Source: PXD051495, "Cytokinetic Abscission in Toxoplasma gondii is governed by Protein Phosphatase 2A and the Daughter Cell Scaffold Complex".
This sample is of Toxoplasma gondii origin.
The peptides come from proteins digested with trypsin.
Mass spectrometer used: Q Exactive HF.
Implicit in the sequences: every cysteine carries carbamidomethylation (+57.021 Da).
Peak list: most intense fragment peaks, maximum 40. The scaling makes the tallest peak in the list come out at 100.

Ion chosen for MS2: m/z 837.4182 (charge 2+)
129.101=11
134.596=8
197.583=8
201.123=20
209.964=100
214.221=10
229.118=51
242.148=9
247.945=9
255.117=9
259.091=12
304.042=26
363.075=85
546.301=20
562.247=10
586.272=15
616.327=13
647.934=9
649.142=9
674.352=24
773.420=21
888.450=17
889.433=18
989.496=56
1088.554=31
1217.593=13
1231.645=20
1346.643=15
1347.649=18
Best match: DLVEEVTDVQGSVQR
Confidence in the match: 99%
Calculated mass: 1672.8268 Da | Precursor error: -3.0 ppm | Explained intensity: 47% | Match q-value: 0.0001 | Species: Toxoplasma gondii
Interpreted peaks: 989.496 is y9 | 229.118 is b2 | 1088.554 is y10 | 674.352 is y6 | 773.420 is y7 | 546.301 is y5 | 201.123 is a2 | 1347.649 is y12 isotope | 888.450 is y8 | 1346.643 is y12 | 586.272 is b5 | 1217.593 is y11 | 259.091 is int EE